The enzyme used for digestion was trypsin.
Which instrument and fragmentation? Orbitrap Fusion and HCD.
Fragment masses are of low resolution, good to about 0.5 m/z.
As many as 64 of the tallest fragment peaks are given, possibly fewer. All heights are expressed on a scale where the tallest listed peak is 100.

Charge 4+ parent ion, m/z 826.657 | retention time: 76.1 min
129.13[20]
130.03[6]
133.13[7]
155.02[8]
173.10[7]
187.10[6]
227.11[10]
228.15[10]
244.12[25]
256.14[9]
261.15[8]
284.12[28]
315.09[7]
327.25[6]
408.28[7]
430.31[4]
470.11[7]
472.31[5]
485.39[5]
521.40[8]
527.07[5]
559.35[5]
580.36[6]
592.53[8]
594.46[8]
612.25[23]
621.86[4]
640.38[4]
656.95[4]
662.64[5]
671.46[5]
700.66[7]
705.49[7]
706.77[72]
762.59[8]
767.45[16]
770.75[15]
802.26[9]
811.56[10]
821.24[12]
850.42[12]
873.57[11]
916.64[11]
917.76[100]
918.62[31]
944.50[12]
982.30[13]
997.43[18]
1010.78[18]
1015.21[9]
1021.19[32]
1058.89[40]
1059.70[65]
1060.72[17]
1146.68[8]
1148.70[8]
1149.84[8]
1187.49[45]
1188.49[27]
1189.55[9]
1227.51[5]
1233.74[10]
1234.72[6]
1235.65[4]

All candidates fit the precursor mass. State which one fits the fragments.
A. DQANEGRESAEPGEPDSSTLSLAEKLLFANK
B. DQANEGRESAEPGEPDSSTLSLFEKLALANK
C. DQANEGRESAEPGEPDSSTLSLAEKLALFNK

C, i.e. DQANEGRESAEPGEPDSSTLSLAEKLALFNK.

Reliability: 98%
Explained peaks:
  917.76 y(17)++
  706.77 y(20)+++
  1187.49 b(11)+
  1058.89 y(20)++
  1021.19 y(29)+++
  1188.49 b(11)+ isotope
  244.12 b(2)+
  612.25 y(17)+++
  129.13 y(1)-H2O+
  1010.78 y(19)++
  997.43 y(28)+++
  982.30 y(18)++
  944.50 y(8)-H2O+
  811.56 y(15)++
  227.11 b(2)-NH3+
  1233.74 y(11)+
  802.26 y(23)+++
  261.15 y(2)+
  592.53 y(5)+
  1146.68 y(10)+
  594.46 b(11)++
  521.40 y(4)+
  315.09 b(3)+
  705.49 y(6)+
  408.28 y(3)+
  1234.72 y(11)+ isotope
  671.46 b(13)++